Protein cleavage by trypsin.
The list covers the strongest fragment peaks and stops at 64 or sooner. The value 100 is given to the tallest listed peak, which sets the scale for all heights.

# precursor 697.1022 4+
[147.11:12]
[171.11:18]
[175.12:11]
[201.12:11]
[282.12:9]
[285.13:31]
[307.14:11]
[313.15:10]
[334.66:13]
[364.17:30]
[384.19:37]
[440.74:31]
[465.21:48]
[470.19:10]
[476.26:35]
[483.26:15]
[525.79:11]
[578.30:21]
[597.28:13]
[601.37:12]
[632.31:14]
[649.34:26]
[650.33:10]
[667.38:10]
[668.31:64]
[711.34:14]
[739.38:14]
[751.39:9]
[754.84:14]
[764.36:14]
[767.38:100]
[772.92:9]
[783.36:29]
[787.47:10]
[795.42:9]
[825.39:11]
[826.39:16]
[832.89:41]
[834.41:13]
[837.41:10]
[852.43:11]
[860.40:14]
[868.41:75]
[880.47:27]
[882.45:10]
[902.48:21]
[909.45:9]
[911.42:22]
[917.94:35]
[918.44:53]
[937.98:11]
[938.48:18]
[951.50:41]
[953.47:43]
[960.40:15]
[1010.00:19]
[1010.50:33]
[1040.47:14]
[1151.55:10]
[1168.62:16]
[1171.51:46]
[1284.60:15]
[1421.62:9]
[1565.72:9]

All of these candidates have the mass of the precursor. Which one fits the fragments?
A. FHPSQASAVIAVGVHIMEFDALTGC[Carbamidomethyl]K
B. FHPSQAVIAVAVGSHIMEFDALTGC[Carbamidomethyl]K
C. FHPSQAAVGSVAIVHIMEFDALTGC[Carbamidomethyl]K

Answer: B
Matched b and y ion counts: 20 for A, 34 for B and 19 for C.

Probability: 99%
Peak assignments:
* 147.11 = y1
* 307.14 = y2
* 364.17 = y3
* 465.21 = y4
* 578.30 = y5
* 649.34 = y6
* 764.36 = y7
* 911.42 = y8
* 1040.47 = y9
* 1171.51 = y10
* 1284.60 = y11
* 711.34 = y12 2+
* 754.84 = y13 2+
* 1565.72 = y14
* 783.36 = y14 2+
* 832.89 = y15 2+
* 868.41 = y16 2+
* 917.94 = y17 2+
* 953.47 = y18 2+
* 1010.00 = y19 2+
* 834.41 = y24 3+
* 285.13 = b2
* 597.28 = b5
* 668.31 = b6
* 334.66 = b6 2+
* 767.38 = b7
* 384.19 = b7 2+
* 880.47 = b8
* 440.74 = b8 2+
* 951.50 = b9
* 476.26 = b9 2+
* 525.79 = b10 2+
* 751.39 = b15 2+
* 937.98 = b18 2+
* 632.31 = y6-NH3
* 739.38 = a7
* 171.11 = internal AV
* 282.12 = internal GSH
* 313.15 = internal PSQ
* 483.26 = internal PSQAV
* 918.44 = y17 2+ 13C
* 938.48 = b18 2+ 13C
* 1010.50 = y19 2+ 13C